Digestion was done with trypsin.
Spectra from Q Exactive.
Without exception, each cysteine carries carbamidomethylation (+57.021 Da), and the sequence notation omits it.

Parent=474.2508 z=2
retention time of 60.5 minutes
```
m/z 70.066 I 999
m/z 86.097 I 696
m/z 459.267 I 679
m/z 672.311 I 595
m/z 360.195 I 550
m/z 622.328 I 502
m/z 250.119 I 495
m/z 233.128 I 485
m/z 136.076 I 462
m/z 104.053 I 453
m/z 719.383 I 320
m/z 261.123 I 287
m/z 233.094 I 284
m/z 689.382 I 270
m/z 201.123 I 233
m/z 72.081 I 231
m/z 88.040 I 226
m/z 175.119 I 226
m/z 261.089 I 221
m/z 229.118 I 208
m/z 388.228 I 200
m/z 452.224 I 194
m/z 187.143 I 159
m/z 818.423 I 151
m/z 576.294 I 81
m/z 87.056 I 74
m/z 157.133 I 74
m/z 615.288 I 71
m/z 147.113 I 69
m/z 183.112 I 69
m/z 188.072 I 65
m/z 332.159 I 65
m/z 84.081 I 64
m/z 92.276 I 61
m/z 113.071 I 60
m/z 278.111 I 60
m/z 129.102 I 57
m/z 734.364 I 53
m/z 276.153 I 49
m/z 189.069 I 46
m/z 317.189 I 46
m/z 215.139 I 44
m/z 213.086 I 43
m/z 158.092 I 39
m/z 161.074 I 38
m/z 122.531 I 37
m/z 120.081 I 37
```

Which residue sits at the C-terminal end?
Arginine (R)

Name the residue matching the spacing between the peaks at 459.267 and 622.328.
With a residue mass of 163.063, tyrosine (Y) matches the gap of 163.061.

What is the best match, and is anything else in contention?
LDPYAAAAR
Match probability: 99%
Alternative assignments: n/a

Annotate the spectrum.
70.066,imm. P
86.097,imm. L/I
88.040,imm. D
136.076,imm. Y
158.092,y1-NH3
175.119,y1
201.123,a2
213.086,int. DP
229.118,b2
233.128,int. PY-CO
261.123,int. PY
317.189,y3
332.159,int. PYA
360.195,y7++
388.228,y4
459.267,y5
622.328,y6
719.383,y7

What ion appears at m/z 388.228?
m/z 388.228 is due to y4, that is, the last 4 residues (AAAR), charge 1+.

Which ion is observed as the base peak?
That peak, m/z 70.066, is imm. P: the immonium ion of proline.

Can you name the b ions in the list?
b2.

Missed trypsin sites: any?
No site was missed.